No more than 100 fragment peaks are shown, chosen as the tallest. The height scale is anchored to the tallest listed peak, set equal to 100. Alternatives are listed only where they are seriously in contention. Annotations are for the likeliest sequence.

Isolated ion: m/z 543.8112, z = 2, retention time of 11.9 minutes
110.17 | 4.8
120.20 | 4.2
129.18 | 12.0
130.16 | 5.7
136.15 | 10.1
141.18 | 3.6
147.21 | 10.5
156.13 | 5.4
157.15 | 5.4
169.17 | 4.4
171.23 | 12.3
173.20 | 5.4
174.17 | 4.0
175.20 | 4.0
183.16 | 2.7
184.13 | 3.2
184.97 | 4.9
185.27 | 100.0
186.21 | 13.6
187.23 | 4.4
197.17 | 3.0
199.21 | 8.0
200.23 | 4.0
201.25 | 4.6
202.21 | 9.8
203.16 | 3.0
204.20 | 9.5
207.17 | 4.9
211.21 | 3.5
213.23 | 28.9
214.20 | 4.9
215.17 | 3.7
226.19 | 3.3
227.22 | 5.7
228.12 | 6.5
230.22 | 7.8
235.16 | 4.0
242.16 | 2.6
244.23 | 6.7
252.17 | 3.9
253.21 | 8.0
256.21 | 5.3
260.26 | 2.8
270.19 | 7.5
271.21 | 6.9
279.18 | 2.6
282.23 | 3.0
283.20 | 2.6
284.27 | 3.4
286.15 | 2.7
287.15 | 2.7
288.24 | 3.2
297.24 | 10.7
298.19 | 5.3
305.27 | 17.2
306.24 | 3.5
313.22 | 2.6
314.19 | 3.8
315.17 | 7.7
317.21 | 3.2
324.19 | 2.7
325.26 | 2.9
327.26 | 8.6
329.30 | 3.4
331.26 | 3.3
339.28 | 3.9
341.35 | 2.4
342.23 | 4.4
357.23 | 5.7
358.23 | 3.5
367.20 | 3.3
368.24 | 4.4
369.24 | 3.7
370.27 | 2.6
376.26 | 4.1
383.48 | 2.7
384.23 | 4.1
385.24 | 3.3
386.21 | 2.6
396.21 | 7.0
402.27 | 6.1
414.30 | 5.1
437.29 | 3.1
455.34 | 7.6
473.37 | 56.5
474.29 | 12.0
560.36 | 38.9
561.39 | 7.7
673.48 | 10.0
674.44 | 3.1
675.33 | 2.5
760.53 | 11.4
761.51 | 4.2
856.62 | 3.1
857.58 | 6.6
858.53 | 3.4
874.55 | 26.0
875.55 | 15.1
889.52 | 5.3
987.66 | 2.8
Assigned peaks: y1-H2O+ = 129.18; y1+ = 147.21; a2+ = 185.27; y2+ = 204.20; b2+ = 213.23; y3-NH3+ = 288.24; y3+ = 305.27; b3+ = 327.26; y4+ = 376.26; b4-H2O+ = 396.21; b4+ = 414.30; y5-H2O+ = 455.34; y5+ = 473.37; y5+ 13C = 474.29; y6+ = 560.36; y6+ 13C = 561.39; y7+ = 673.48; y7+ 13C = 674.44; y8+ = 760.53; y8+ 13C = 761.51; y9-H2O+ = 856.62; y9+ = 874.55; y9+ 13C = 875.55; y10+ = 987.66
Candidates, best first:
#1 VINSISPATGK - 0.99
Modified residues: none | Formula: C47H83N13O16 | Theoretical neutral mass: 1085.6081 Da | Mass error: -0.2 ppm | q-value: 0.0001 | Precursor neutral mass: 1085.608 Da | Stretches of unproven order: none

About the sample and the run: The biological material was derived from Apis mellifera. Sample details: material: hemocytes; extract: cell-surface tryptic shaving peptides. Enzymatic digestion was performed using trypsin. The mass spectrometer used was Orbitrap Exploris 240, with HCD as the fragmentation method. Fragments were measured at unit resolution, so match them within 0.5 m/z.